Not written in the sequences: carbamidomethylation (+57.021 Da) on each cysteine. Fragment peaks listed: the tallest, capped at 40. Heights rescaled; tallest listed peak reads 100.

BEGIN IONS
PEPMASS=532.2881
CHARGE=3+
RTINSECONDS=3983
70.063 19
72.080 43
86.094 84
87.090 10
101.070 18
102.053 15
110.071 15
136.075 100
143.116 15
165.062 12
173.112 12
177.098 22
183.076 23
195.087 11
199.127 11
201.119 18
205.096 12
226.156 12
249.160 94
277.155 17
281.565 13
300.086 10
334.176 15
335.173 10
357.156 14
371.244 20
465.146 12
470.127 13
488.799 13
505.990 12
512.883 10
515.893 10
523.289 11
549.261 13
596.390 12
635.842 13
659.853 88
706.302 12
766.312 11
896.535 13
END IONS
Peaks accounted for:
m/z 136.075: Y immonium
m/z 249.160: a2
m/z 659.853: y12++
m/z 86.094: L/I immonium
m/z 72.080: V immonium
m/z 371.244: y3
m/z 70.063: P immonium
m/z 277.155: b2
m/z 334.176: b3
m/z 896.535: y8
m/z 226.156: internal-PK
m/z 205.096: internal-GF
m/z 596.390: y5
Possible identities: {"YIGFSMSNVPKPVR": "low"}

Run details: Sample origin: Haloferax mediterranei ATCC 33500. The study characterises the membrane proteome of the haloarchaeon Haloferax mediterranei grown anaerobically with nitrate (denitrifying conditions). Membranes were solubilised with Triton X-100 into micelles, which were enriched for denitrification enzymes by two anion-exchange chromatography steps, and the crude extract and eluates were analysed by LC-MS/MS. Experimental condition: strain: R-4 (ATCC 33500); material: membrane fraction (detergent micelles); genotype: wild type; treatment: anaerobic with 50 mM nitrate (denitrifying); time: 6 days anaerobic incubation; medium: 20% salt water with 0.5% yeast extract; extract: Triton X-100 solubilised membrane proteins; method: reversed-phase peptide LC, positive ESI QTOF, Auto MS/MS. Digested with trypsin. Fragment ions were generated by CID.